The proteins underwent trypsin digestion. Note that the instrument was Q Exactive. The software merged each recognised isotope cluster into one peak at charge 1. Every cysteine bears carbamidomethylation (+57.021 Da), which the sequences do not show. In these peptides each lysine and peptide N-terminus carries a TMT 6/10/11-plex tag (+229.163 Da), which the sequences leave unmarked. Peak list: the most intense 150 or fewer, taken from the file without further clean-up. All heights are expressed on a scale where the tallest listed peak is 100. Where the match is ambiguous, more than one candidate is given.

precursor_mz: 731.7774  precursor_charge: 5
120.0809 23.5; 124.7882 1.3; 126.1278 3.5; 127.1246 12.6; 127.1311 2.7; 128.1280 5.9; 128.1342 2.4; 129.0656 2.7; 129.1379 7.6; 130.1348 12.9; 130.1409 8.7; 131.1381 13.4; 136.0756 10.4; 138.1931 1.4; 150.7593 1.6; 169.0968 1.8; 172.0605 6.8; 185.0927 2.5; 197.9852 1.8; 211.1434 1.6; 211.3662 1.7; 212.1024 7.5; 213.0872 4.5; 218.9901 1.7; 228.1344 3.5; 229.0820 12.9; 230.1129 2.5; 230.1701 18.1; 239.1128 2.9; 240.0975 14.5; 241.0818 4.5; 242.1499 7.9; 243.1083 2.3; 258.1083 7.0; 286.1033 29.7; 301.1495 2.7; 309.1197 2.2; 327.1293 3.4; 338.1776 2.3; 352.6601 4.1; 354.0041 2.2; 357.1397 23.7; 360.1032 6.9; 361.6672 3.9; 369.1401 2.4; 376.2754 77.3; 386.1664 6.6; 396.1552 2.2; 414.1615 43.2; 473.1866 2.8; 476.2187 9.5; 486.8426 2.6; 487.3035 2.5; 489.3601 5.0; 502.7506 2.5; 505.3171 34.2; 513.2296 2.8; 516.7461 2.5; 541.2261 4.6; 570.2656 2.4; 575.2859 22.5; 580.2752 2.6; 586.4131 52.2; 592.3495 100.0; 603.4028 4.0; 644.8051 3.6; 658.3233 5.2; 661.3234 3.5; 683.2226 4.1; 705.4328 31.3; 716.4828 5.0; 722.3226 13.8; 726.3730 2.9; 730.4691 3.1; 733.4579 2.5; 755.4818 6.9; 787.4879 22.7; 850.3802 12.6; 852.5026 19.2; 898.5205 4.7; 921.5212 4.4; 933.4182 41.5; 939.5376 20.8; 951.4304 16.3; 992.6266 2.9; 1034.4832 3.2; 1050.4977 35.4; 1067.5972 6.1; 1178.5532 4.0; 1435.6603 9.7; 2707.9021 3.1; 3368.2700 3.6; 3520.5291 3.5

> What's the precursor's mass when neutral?
The neutral mass is 3653.851 Da, from (m/z − 1.00728) × 5.

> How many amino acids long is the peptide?
27 residues.

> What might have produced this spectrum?
SEEM(ox)QTVQQEQLLQETQALQQSFLSEK, firm, 99%

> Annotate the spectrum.
- y1, 376.2754
- y2, 505.3171
- y3, 592.3495
- y4, 705.4328
- y5, 852.5026
- y6, 939.5376
- y7, 1067.5972
- b3, 575.2859
- b4, 722.3226
- b5, 850.3802
- b6, 951.4304
- b7, 1050.4977
- b8, 1178.5532
- b10, 1435.6603
- y2-18, 487.3035
- y6-18, 921.5212
- b4-64, 658.3233
- b6-18, 933.4182
- internal QT-18, 212.1024
- internal VQ, 228.1344
- internal QT, 230.1129
- internal QE-18, 240.0975
- internal QL, 242.1499
- internal QE, 258.1083
- internal TQA, 301.1495
- internal QQE, 386.1664
- internal M(ox)QTV, 476.2187
- Imm-F, 120.0809
- intact tag, 230.1701
- reporter ion, 126.1278
- reporter ion, 127.1246
- reporter ion, 127.1311
- reporter ion, 128.1280
- reporter ion, 128.1342
- reporter ion, 129.1379
- reporter ion, 130.1348
- reporter ion, 130.1409
- reporter ion, 131.1381

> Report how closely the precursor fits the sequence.
Since the calculated m/z is 731.7773, the error works out to +0.2 ppm.

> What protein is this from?
Plectin (PLEC, Q15149), residues 2610 to 2636.

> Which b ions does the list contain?
b3, b4, b5, b6, b7, b8 and b10.

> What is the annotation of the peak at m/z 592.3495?
m/z 592.3495 is labelled y3, which refers to the last 3 residues (SEK), charge 1+.